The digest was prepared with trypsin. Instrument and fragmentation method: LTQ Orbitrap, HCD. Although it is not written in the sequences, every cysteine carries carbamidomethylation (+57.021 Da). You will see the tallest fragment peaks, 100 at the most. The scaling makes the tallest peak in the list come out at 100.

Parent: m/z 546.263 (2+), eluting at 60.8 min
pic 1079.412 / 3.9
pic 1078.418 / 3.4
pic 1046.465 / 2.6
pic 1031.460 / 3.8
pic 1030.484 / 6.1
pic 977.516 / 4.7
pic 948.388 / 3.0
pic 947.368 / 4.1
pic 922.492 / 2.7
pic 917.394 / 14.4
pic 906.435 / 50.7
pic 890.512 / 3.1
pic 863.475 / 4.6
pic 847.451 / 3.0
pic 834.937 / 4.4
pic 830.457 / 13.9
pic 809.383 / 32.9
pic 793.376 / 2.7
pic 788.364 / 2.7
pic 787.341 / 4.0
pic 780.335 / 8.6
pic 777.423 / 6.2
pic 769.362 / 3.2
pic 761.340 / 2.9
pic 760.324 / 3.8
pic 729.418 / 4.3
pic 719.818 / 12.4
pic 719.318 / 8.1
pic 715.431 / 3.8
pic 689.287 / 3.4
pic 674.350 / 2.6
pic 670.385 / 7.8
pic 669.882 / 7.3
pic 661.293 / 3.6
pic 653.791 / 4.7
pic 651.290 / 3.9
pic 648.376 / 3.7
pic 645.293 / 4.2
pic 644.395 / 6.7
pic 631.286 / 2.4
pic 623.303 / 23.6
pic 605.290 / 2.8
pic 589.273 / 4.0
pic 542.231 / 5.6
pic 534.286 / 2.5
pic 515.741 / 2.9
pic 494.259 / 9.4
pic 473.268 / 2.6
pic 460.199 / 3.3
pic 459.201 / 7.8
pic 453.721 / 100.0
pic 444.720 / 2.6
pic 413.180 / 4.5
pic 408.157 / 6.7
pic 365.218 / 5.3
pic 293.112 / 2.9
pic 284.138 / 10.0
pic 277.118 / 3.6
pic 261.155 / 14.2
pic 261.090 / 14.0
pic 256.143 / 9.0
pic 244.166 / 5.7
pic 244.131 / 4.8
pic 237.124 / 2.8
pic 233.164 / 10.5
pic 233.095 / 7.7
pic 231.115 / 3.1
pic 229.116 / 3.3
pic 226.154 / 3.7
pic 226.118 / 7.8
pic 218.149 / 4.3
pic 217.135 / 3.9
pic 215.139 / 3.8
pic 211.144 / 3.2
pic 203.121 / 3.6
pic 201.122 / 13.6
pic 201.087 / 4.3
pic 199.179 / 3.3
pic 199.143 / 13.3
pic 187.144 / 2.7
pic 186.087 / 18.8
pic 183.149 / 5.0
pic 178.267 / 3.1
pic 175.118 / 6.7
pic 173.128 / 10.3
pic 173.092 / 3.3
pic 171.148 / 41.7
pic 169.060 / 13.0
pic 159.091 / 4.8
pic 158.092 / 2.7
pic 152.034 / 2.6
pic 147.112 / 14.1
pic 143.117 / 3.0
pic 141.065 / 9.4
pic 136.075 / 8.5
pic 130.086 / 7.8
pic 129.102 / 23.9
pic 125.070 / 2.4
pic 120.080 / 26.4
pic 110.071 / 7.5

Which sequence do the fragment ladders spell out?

The precursor, m/z 546.263 with charge state 2+, has neutral mass 1090.511 Da.

We read the y series from the C-terminus, starting from water plus a proton (19.018):
y1 147.112: +128.094 = K
y2 218.149: +71.037 = A
y3 365.218: +147.069 = F
y4 494.259: +129.041 = E
y5 623.303: +129.044 = E
y6 809.383: +186.080 = W
y7 906.435: +97.052 = P
Taking the last y ion from MH+ leaves 185.08 = a gap that could be A + N, or G + Q

These steps get as far as <gap 185.08>PWEEFAK, leaving the gaps open.

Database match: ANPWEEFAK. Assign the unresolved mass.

185.08 = AN (calculated 185.080)
Peptide mass: 1090.508 Da (calculated).

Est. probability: 99%
Fragment assignments: 120.080 (imm F), 129.102 (y1-H2O), 130.086 (y1-NH3), 147.112 (y1), 158.092 (a2), 159.091 (imm W), 169.060 (b2-NH3), 186.087 (b2), 201.122 (y2-NH3), 218.149 (y2), 256.143 (internal PW-CO), 277.118 (internal EF), 284.138 (internal PW), 365.218 (y3), 413.180 (internal PWE), 444.720 (y7-H2O²⁺), 453.721 (y7²⁺), 494.259 (y4), 605.290 (y5-H2O), 623.303 (y5), 689.287 (internal PWEEF), 760.324 (internal PWEEFA), 809.383 (y6), 906.435 (y7)
Likely also present: VVMEFLHECMVNK (3+, m/z 545.93): 199.143 (b2), 261.155 (y2), 651.290 (y5), 780.335 (y6), 917.394 (y7), 1030.484 (y8)